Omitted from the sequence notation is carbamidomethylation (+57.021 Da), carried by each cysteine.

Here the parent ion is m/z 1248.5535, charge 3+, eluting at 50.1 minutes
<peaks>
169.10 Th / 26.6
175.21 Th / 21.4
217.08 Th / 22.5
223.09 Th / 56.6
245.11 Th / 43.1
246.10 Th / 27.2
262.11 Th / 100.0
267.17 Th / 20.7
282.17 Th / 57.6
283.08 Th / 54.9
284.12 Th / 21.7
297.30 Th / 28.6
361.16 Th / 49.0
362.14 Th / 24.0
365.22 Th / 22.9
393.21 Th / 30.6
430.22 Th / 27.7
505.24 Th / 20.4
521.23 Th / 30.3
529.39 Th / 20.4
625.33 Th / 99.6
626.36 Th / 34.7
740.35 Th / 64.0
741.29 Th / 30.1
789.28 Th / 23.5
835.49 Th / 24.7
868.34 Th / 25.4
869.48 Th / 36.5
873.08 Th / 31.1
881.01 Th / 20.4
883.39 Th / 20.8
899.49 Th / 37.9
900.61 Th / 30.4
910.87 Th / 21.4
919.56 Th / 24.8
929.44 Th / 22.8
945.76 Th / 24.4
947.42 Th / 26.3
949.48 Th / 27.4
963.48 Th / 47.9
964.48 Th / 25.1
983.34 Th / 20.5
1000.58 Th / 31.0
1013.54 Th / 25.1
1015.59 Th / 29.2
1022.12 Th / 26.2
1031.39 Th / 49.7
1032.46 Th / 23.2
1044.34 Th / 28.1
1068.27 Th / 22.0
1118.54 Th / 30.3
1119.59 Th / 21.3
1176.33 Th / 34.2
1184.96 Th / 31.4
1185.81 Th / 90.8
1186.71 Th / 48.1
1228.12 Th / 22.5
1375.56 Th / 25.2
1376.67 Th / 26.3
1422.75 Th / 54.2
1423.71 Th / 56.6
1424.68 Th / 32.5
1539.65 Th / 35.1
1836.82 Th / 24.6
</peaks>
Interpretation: M(+15.99)NVCVSKQPAIMPGQSYGLEDGSCSYKDFSESR
Estimated probability: 65%
Other contenders: MNVCVSKQPAIM(+15.99)PGQSYGLEDGSCSYKDFSESR, 30%
Source protein: Heterogeneous nuclear ribonucleoprotein L (Hnrnpl, Q8R081) | Taxon: Mus musculus | Neutral mass: 3742.639 Da
Identified fragments for the first candidate:
| m/z | ion |
|---|---|
| 175.21 | y1 |
| 245.11 | b2-NH3 or y2-NH3 |
| 262.11 | b2 or y2 |
| 361.16 | b3 |
| 521.23 | b4 |
| 625.33 | y5 |
| 626.36 | y5 13C |
| 740.35 | y6 |
| 741.29 | y6 13C |
| 835.49 | b7 |
| 868.34 | y7 |
| 873.08 | b16 2+ |
| 963.48 | b8 |
| 964.48 | b8 13C |
| 983.34 | b18 2+ |
| 1000.58 | y17 2+ |
| 1013.54 | y8-H2O or y27 3+ |
| 1031.39 | y8 |
| 1032.46 | y8 13C |
| 1044.34 | y18 2+ |
| 1118.54 | y9 |
| 1119.59 | y9 13C |
| 1184.96 | y21 2+ |
| 1375.56 | b12 |
| 1376.67 | b12 13C |
| 1422.75 | y12 |
| 1423.71 | y12 13C |
| 1836.82 | y16 |

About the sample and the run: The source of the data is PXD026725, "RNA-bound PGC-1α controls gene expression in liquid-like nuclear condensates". The sample was obtained from Mus musculus. enzyme=trypsin. Fragments were measured at unit resolution, so match them within 0.5 m/z.